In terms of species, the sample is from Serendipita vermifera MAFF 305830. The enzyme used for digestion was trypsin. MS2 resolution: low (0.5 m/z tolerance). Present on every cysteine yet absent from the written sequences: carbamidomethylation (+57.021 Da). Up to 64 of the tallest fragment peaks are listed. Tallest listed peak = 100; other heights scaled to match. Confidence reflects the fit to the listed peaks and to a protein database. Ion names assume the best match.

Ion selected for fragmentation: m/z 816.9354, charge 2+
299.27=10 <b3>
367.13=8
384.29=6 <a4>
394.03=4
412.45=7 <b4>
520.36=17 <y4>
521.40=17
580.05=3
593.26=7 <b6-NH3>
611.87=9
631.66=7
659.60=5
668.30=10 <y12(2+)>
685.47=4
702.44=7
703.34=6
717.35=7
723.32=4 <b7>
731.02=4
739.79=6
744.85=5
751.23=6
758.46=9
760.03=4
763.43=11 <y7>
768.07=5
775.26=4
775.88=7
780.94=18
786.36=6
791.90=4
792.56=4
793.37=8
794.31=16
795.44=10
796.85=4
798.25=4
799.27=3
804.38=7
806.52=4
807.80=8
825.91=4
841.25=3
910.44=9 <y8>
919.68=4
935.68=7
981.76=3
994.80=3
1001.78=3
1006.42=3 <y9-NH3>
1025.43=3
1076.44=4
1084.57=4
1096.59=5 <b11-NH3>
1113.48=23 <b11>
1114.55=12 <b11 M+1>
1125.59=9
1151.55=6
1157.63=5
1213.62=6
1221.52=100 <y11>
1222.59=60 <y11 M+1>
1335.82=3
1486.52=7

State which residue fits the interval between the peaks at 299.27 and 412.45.
The spacing of 113.18 matches leucine or isoleucine (L/I), whose residue mass is 113.08.

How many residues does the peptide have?
15 residues long.

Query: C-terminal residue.
Lysine, written K.

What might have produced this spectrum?
INALPTLM[+15.9949]AGDPYLK
Posterior probability: 0.99